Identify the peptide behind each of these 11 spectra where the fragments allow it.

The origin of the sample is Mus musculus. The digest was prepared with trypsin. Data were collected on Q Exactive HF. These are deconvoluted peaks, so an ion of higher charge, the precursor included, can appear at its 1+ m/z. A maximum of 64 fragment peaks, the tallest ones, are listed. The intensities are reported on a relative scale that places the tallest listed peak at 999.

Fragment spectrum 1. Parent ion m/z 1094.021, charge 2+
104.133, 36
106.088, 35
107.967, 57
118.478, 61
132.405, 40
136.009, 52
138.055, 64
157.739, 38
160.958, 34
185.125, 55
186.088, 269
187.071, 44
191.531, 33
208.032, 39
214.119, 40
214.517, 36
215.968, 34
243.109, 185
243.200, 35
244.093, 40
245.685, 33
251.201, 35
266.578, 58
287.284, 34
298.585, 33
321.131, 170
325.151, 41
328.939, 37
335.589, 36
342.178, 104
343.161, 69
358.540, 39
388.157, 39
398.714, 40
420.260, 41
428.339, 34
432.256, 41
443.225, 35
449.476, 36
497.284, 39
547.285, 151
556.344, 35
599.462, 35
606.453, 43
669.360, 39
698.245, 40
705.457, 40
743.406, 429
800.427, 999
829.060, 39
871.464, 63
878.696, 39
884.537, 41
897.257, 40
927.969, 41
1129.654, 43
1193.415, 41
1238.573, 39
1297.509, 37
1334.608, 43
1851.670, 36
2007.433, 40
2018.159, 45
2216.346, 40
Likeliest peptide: not identified

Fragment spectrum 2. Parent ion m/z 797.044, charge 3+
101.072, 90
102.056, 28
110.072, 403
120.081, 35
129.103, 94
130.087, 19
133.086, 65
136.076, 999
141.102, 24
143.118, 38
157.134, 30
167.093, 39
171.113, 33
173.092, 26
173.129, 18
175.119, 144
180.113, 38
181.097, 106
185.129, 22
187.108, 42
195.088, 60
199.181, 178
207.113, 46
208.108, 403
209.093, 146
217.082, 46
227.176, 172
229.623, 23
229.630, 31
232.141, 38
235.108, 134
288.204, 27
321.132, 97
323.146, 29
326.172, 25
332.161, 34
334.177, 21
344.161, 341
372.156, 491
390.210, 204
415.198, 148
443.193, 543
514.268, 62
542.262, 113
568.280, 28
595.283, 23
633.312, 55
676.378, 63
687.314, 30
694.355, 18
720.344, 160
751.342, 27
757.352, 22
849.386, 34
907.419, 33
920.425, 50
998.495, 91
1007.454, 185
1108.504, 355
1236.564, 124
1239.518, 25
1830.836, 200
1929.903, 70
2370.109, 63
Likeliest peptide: none found

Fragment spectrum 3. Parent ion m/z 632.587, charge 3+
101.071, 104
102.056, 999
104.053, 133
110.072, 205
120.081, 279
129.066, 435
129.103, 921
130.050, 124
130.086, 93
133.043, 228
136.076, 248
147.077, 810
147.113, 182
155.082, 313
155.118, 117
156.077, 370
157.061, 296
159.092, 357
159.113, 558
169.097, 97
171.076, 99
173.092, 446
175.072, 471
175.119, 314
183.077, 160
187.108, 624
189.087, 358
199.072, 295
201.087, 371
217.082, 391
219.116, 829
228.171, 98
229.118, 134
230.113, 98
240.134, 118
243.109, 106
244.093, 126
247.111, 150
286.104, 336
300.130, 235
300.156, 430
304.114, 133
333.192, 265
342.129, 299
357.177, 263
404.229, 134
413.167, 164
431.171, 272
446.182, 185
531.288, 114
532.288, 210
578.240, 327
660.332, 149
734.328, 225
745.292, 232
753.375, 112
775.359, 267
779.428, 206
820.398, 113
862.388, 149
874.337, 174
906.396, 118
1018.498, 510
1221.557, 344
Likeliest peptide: REC(cam)PSDEC(cam)GAGVFMGSH
Conf.: confident
Modified residues: carbamidomethylation on C3 and carbamidomethylation on C8 | Calculated mass: 1894.7397 Da | Matched intensity: 23% | Specificity: one end was not made by the enzyme | Order not fixed by the main ion series: R1-C3, P4-D6, G9-A10, G11-V12
Peak assignments: 102.056 = Imm-E | 104.053 = Imm-M | 110.072 = Imm-H | 120.081 = Imm-F | 133.043 = Imm-C(cam) | 156.077 = y1+ | 243.109 = y2+ | 300.130 = y3+ | 431.171 = y4+ | 446.182 = b3+ | 578.240 = y5+ | 734.328 = y7+ | 745.292 = b6+ | 862.388 = y9+ | 874.337 = b7+

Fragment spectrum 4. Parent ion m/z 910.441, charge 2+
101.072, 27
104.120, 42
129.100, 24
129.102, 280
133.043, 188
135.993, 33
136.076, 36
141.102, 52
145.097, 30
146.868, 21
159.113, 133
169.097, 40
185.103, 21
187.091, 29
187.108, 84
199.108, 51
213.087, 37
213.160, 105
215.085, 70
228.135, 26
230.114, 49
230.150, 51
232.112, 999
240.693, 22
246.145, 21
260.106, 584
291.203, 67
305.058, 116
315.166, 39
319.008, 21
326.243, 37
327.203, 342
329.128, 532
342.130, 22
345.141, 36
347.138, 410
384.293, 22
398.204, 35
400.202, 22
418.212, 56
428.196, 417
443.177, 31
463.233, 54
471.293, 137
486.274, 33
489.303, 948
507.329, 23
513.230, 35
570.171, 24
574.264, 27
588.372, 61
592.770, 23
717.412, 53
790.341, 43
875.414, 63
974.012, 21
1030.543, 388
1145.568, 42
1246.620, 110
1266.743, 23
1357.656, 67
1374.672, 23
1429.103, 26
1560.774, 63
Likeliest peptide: C(cam)VSVQTDPTDEVP(ox)TKK
Conf.: unlikely
Peak assignments: 101.072 = Imm-Q | 129.102 = y1-H2O+ | 133.043 = a1+ | 159.113 = internal VS-CO | 169.097 = internal VS-H2O | 187.108 = internal VS | 199.108 = internal PT | 213.087 = internal DP | 228.135 = internal VQ | 230.114 = internal QT | 230.150 = internal TK | 232.112 = a2+ | 260.106 = b2+ | 315.166 = internal SVQ | 329.128 = b3-H2O+ | 345.141 = internal QTD | 347.138 = b3+ | 428.196 = b4-H2O+ | 443.177 = internal PTDE | 471.293 = y4-H2O+ | 489.303 = y4+ | 574.264 = b5+ | 588.372 = y5+ | 717.412 = y6+ | 790.341 = b7+ | 1030.543 = y9+ | 1145.568 = y10+ | 1246.620 = y11+ | 1357.656 = y12-NH3+ | 1374.672 = y12+ | 1560.774 = y14+

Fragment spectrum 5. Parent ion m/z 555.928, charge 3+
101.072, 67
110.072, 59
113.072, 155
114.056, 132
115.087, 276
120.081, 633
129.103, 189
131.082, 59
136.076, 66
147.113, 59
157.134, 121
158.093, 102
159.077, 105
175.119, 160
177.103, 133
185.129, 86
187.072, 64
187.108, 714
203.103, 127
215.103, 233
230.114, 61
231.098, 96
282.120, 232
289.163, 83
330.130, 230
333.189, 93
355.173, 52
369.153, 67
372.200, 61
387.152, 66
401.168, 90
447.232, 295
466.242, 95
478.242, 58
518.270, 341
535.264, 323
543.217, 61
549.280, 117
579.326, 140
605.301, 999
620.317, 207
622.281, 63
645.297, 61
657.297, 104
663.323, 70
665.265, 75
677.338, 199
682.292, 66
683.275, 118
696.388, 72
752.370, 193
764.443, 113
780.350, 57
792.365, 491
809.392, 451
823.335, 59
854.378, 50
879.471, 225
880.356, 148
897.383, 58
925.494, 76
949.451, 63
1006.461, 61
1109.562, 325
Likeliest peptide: ADDAGAAGGPGGPGGPGLGGR as its M+2 isotope
Conf.: possible
Peak assignments: 158.093 = y1-NH3+ | 159.077 = a2+ | 175.119 = y1+ | 187.072 = b2+ | 289.163 = y3+ | 518.270 = y13++

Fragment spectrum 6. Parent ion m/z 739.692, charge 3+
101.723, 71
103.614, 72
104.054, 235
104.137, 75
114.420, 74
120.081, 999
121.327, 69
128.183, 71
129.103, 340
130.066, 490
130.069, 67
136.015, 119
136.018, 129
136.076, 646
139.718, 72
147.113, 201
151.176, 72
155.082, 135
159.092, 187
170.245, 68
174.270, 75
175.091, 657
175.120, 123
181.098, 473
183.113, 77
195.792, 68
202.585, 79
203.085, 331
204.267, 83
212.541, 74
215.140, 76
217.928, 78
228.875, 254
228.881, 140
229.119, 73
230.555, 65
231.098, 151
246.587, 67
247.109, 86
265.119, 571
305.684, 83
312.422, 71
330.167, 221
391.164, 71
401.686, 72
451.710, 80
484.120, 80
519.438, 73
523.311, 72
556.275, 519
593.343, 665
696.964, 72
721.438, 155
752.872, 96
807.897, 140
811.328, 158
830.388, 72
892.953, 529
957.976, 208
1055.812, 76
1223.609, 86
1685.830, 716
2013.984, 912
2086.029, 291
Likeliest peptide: MATEVAADALGEEWKGYVVR + a sodium ion in place of a proton (+21.982 Da) (site open)
Conf.: possible
Peak assignments: 104.054 = Imm-M | 136.076 = Imm-Y | 159.092 = Imm-W | 175.091 = a2+ | 175.120 = y1+ | 203.085 = b2+ | 330.167 = internal TEV | 593.343 = y5+ | 721.438 = y6+ | 807.897 = y14++ | 811.328 = b8+ | 892.953 = y16++ | 1685.830 = y15+ | 2086.029 = y19+

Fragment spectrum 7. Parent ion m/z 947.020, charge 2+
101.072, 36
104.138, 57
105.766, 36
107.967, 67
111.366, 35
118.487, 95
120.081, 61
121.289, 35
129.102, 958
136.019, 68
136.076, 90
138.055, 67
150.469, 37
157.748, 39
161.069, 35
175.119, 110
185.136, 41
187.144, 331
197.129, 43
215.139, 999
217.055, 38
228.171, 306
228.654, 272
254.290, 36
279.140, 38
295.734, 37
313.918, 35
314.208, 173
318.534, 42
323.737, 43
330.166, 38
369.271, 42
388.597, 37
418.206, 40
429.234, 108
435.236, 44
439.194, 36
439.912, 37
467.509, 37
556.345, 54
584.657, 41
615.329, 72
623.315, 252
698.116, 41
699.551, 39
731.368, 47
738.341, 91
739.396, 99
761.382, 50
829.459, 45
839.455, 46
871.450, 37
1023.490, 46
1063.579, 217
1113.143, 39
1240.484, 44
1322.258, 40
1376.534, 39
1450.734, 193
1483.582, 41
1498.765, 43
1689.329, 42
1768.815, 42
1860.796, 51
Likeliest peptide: TLVKNC(cam)IVLIDSTPYR as its M+1 isotope
Conf.: confident
Modified residues: carbamidomethylation on C6 | Calculated mass: 1891.0237 Da | Matched intensity: 49% | Order not fixed by the main ion series: T1-L2, C6-I7, V8-I10, S12-T13, P14-Y15
Peak assignments: 136.076 = Imm-Y | 175.119 = y1+ | 187.144 = a2+ | 197.129 = b2-H2O+ | 215.139 = b2+ | 228.171 = internal VK | 314.208 = b3+ | 418.206 = y3-NH3+ | 429.234 = internal LIDS | 435.236 = y3+ | 556.345 = b5+ | 623.315 = y5+ | 738.341 = y6+ | 829.459 = b7+ | 839.455 = y14++ | 1063.579 = y9+ | 1450.734 = y12+

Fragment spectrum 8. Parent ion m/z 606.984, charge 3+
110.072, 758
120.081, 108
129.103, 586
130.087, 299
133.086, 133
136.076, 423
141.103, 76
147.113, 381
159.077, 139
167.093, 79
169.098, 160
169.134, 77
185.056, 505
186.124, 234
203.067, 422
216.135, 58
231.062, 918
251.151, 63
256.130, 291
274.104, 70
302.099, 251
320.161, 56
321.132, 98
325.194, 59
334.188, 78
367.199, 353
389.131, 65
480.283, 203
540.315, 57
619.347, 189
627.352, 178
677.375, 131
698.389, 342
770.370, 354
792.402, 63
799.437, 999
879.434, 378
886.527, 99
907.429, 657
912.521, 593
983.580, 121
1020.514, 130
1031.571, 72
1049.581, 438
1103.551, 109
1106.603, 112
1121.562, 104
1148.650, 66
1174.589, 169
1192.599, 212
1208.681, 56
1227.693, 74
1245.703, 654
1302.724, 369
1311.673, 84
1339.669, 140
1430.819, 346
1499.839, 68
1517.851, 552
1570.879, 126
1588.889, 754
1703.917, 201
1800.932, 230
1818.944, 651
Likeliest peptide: DDASK(cam)PVHLTAFLGYK
Conf.: likely
Peak assignments: 110.072 = Imm-H | 120.081 = Imm-F | 129.103 = y1-H2O+ | 130.087 = y1-NH3+ | 136.076 = Imm-Y | 147.113 = y1+ | 159.077 = internal AS | 203.067 = a2+ | 231.062 = b2+ | 251.151 = internal HL | 274.104 = a3+ | 302.099 = b3+ | 320.161 = internal TAF | 334.188 = internal PVH | 367.199 = y3+ | 389.131 = b4+ | 480.283 = y4+ | 627.352 = y5+ | 698.389 = y6+ | 770.370 = b7+ | 799.437 = y7+ | 879.434 = a8+ | 907.429 = b8+ | 912.521 = y8+ | 1020.514 = b9+ | 1031.571 = y9-H2O+ | 1049.581 = y9+ | 1103.551 = b10-H2O+ | 1121.562 = b10+ | 1148.650 = y10+ | 1174.589 = b11-H2O+ | 1192.599 = b11+ | 1227.693 = y11-H2O+ | 1245.703 = y11+ | 1311.673 = a12+ | 1339.669 = b12+ | 1430.819 = y12+ | 1499.839 = y13-H2O+ | 1517.851 = y13+ | 1570.879 = y14-H2O+ | 1588.889 = y14+ | 1703.917 = y15+ | 1818.944 = precursor+

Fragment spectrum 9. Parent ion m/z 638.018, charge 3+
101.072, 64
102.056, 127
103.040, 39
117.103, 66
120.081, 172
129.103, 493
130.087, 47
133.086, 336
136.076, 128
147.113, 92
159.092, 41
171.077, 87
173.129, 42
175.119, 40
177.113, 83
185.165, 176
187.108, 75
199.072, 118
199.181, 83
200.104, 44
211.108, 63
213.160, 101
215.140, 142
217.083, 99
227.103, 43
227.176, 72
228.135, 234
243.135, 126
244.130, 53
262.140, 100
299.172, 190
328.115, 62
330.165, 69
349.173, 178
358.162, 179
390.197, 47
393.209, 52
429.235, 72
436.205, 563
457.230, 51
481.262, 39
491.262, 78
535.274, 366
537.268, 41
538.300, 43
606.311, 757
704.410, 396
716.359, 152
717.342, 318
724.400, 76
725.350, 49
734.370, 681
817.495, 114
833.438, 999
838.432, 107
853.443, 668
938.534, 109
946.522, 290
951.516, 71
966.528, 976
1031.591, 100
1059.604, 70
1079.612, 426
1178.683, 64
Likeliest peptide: KPAGPSVSELIVQAVSSS(fo)K
Conf.: probable
Modified residues: formylation on S18 | Calculated mass: 1911.0313 Da | Matched intensity: 79% | Order not fixed by the main ion series: K1-S6, V7-S8
Peak assignments: 101.072 = Imm-Q | 102.056 = Imm-E | 129.103 = y1-H2O+ | 130.087 = y1-NH3+ | 147.113 = y1+ | 185.165 = internal IV-CO | 187.108 = internal SV | 199.072 = internal SE-H2O | 199.181 = internal LI-CO | 200.104 = internal QA | 213.160 = internal IV | 215.140 = internal EL-CO | 217.083 = internal SE | 227.176 = internal LI | 228.135 = internal VQ | 243.135 = internal EL | 244.130 = y2-H2O+ | 262.140 = y2+ | 299.172 = internal VQA | 330.165 = internal SEL | 349.173 = y3+ | 429.235 = internal VSEL | 436.205 = y4+ | 535.274 = y5+ | 538.300 = b6+ | 606.311 = y6+ | 716.359 = y7-H2O+ | 717.342 = y7-NH3+ | 724.400 = b8+ | 734.370 = y7+ | 833.438 = y8+ | 853.443 = b9+ | 938.534 = a10+ | 946.522 = y9+ | 966.528 = b10+ | 1059.604 = y10+ | 1079.612 = b11+ | 1178.683 = b12+

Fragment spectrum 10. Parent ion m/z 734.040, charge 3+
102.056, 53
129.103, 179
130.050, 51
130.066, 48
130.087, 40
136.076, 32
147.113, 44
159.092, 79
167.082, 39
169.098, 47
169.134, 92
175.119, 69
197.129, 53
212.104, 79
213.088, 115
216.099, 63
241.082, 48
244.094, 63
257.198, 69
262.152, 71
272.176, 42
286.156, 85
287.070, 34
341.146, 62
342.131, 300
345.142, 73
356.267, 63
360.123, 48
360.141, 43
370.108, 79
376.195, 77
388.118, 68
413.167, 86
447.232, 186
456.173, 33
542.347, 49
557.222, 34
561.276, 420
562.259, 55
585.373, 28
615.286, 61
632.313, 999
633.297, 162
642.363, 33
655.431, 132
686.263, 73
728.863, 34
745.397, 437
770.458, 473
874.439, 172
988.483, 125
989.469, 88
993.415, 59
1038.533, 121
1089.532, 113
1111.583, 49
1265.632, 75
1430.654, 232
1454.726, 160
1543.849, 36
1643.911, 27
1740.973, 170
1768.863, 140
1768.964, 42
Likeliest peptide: KKVWLDPN(deam)ETNEIANANSR
Conf.: probable
Modified residues: deamidation on N8 | Calculated mass: 2199.0920 Da | Matched intensity: 68% | Order not fixed by the main ion series: P7-E9
Peak assignments: 102.056 = Imm-E | 129.103 = b2++ | 159.092 = Imm-W | 175.119 = y1+ | 213.088 = internal DP | 216.099 = internal TN | 244.094 = internal NE | 257.198 = b2+ | 262.152 = y2+ | 286.156 = internal VW | 342.131 = internal PN(deam)E | 345.142 = internal ETN | 356.267 = b3+ | 376.195 = y3+ | 447.232 = y4+ | 542.347 = b4+ | 557.222 = internal PN(deam)ETN | 561.276 = y5+ | 615.286 = y6-NH3+ | 632.313 = y6+ | 655.431 = b5+ | 686.263 = internal PN(deam)ETNE | 745.397 = y7+ | 770.458 = b6+ | 874.439 = y8+ | 988.483 = y9+ | 1089.532 = y10+ | 1111.583 = b9+ | 1430.654 = y13+

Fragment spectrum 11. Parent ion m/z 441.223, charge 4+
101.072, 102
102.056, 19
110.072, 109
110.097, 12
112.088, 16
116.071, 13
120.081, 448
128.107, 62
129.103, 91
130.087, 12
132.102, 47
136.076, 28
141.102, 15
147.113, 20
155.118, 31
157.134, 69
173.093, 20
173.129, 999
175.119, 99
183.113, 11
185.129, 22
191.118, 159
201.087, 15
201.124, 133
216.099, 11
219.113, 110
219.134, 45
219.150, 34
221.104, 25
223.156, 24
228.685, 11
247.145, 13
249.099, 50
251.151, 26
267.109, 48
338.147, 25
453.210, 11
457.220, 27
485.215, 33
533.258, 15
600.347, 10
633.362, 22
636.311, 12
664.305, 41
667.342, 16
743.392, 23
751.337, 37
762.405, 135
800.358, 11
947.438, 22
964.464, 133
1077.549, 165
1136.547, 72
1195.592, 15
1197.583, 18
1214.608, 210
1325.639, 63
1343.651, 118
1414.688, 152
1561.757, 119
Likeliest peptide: TVFAEHISDEC(cam)KR(me)R
Conf.: likely
Alternative assignments: TVFAEHISDEC(cam)K(me)RR [unlikely]; TVFAEHISDE(me)C(cam)KRR [unlikely]
Peak assignments under the best match: 102.056 = Imm-E | 110.072 = Imm-H | 112.088 = Imm-R-NH3 | 120.081 = Imm-F | 173.093 = internal AE-CO | 173.129 = a2+ | 175.119 = y1+ | 183.113 = b2-H2O+ | 191.118 = internal FA-CO | 201.087 = internal AE | 201.124 = b2+ | 219.113 = internal FA | 219.150 = internal VF-CO | 223.156 = internal HI-CO | 247.145 = internal VF | 249.099 = internal EH-H2O | 251.151 = internal HI | 267.109 = internal EH | 338.147 = internal AEH | 453.210 = internal HISD | 485.215 = internal FAEH | 633.362 = y4+ | 762.405 = y5+ | 947.438 = y7-NH3+ | 964.464 = y7+ | 1077.549 = y8+ | 1197.583 = y9-NH3+ | 1214.608 = y9+ | 1325.639 = y10-H2O+ | 1343.651 = y10+ | 1414.688 = y11+ | 1561.757 = y12+